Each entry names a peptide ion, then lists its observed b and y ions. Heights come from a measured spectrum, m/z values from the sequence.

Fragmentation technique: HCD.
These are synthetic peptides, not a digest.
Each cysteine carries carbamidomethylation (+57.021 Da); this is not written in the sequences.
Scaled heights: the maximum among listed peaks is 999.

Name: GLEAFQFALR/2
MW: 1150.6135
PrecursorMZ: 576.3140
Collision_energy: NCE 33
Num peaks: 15
171.113 769 b2
175.119 200 y1
288.203 150 y2
300.155 350 b3
317.687 20 y5++
359.240 250 y3
371.193 110 b4
391.221 50 y6++
491.261 10 y8++
506.309 629 y4
518.261 30 b5
634.367 619 y5
781.436 999 y6
852.473 949 y7
981.515 619 y8

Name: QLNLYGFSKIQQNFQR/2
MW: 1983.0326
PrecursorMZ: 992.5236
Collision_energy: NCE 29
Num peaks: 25
175.119 185 y1
242.150 296 b2
303.178 74 y2
356.193 370 b3
450.246 74 y3
469.277 222 b4
564.289 148 y4
632.340 74 b5
676.857 37 y11++
692.347 148 y5
758.389 185 y12++
814.931 111 y13++
820.406 407 y6
871.952 370 y14++
905.468 74 b15++
928.494 148 y15++
933.490 407 y7
1061.585 185 y8
1148.617 481 y9
1164.641 111 b10
1295.686 222 y10
1352.707 999 y11
1515.770 555 y12
1628.854 148 y13
1742.897 111 y14

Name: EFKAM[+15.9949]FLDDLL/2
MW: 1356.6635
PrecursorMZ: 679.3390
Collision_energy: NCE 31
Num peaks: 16
132.102 340 y1
245.186 280 y2
277.118 30 b2
385.681 30 b6++
405.213 30 b3
476.250 80 b4
541.284 50 y9++
557.250 100 b9++
613.792 70 b10++
623.286 160 b5
770.354 110 b6
883.438 90 b7
998.465 140 b8
1081.560 60 y9
1113.492 999 b9
1226.576 110 b10

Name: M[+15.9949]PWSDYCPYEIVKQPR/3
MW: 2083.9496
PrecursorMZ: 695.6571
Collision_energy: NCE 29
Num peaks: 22
175.119 270 y1
245.095 160 b2
272.172 300 y2
314.200 90 y5++
370.742 90 y6++
400.230 230 y3
431.175 140 b3
528.325 509 y4
565.322 739 y9++
627.394 609 y5
645.337 280 y10++
726.869 240 y11++
740.478 529 y6
784.382 320 y12++
796.297 120 b6
827.898 999 y13++
869.520 470 y7
920.938 509 y14++
956.328 310 b7
1032.584 150 y8
1129.636 589 y9
1345.486 90 b10

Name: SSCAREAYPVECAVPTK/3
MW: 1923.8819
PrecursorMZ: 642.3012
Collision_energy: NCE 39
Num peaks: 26
147.113 210 y1
175.071 60 b2
248.160 200 y2
335.102 20 b3
338.178 10 y6++
345.213 999 y3
346.145 20 b6++
381.664 20 b7++
406.139 20 b4
444.282 90 y4
463.195 10 b8++
500.760 30 y9++
511.722 20 b9++
515.319 50 y5
562.240 100 b5
675.349 70 y6
691.283 170 b6
762.320 450 b7
804.392 160 y7
839.372 20 b15++
903.460 40 y8
919.432 10 y16++
925.383 519 b8
1000.513 60 y9
1121.504 30 b10
1250.547 20 b11

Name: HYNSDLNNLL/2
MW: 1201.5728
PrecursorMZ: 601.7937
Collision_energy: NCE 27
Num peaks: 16
132.102 50 y1
245.186 100 y2
301.130 50 b2
309.119 30 b5++
359.229 10 y3
365.661 80 b6++
415.172 20 b3
422.683 50 b7++
479.704 480 b8++
502.204 30 b4
536.246 220 b9++
617.231 320 b5
730.315 280 b6
844.358 420 b7
958.401 999 b8
1071.485 60 b9

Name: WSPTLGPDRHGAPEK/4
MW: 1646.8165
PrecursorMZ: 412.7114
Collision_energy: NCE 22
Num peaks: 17
147.113 50 y1
265.480 20 y7+++
274.119 110 b2
336.174 140 y9+++
355.181 200 y10+++
373.208 70 y3
392.876 50 y11+++
397.717 30 y7++
426.558 30 y12+++
458.909 999 y13+++
472.219 60 b4
487.920 280 y14+++
501.244 100 b14+++
503.757 390 y9++
532.268 669 y10++
588.810 250 y11++
639.333 190 y12++

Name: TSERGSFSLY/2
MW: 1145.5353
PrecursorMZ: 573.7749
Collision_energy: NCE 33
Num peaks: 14
182.081 729 y1
189.087 30 b2
295.165 180 y2
426.696 70 b8++
474.231 70 b4
483.238 20 b9++
531.252 10 b5
618.284 80 b6
765.353 210 b7
829.420 20 y7
852.385 999 b8
958.463 50 y8
965.469 529 b9
1045.495 30 y9

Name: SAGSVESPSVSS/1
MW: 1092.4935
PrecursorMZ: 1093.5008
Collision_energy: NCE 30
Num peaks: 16
159.076 30 b2
193.082 40 y2
216.098 40 b3
292.150 50 y3
303.130 120 b4
379.182 30 y4
402.198 100 b5
476.235 999 y5
531.241 110 b6
563.267 310 y6
618.273 140 b7
692.310 30 y7
715.326 40 b8
802.358 50 b9
901.426 70 b10
988.458 30 b11